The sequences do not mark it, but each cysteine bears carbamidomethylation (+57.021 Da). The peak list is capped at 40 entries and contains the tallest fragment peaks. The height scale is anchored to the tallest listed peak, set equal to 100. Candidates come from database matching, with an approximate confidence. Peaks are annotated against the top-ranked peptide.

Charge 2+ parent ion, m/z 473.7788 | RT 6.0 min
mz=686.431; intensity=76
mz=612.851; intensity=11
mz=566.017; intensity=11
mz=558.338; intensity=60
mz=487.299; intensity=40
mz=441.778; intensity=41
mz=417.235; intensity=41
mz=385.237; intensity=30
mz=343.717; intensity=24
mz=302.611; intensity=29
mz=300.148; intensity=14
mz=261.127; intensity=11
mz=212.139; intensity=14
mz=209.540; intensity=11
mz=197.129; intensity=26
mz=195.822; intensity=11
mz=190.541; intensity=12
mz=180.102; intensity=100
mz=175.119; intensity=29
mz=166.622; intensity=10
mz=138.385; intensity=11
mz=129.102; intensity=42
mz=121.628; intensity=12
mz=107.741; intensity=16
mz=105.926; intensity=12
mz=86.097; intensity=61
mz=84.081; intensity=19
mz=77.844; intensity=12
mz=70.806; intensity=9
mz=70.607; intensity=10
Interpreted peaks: y1 +R = 175.12, y4 +QAL = 487.30, y5 +A = 558.34, y6 +K = 686.43, y6^2+ = 343.72, y7^2+ +M[Oxidation] = 417.24, b2 +IM[Oxidation] = 261.13, y7-CH4SO^2+ = 385.24, b2-CH4SO = 197.13, precursor-CH4SO^2+ = 441.78, K-NH3 immonium = 84.08, L/I immonium = 86.10
Putative peptide: IM[Oxidation]KAQALR
Conf.: 99%
PTMs: oxidation on M2; Molecular formula: C40H75N13O11S; Calculated mass: 945.5430 Da; Precursor error: +0.1 ppm; Intensity explained: 57%; Backbone bonds with an ion: 5 of 7; Source protein: Histidine kinase/HSP90-like ATPase domain-containing protein (ASPBRDRAFT_131464, A0A1L9UCE4); Neutral mass: 945.543 Da; Residues the ladder does not order: Q5-L7

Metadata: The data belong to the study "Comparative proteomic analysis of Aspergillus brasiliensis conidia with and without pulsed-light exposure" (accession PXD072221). The specimen is from Aspergillus brasiliensis CBS 101740. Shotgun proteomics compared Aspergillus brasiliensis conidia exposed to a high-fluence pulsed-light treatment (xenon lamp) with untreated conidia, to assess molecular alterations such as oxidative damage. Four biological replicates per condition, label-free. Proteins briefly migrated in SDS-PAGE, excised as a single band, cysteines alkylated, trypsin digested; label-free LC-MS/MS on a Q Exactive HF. Conditions of this sample: strain: CBS 101740; material: conidia; treatment: untreated control; dose: 0 J/cm2. The digesting enzyme was trypsin. Data acquired on Q Exactive HF.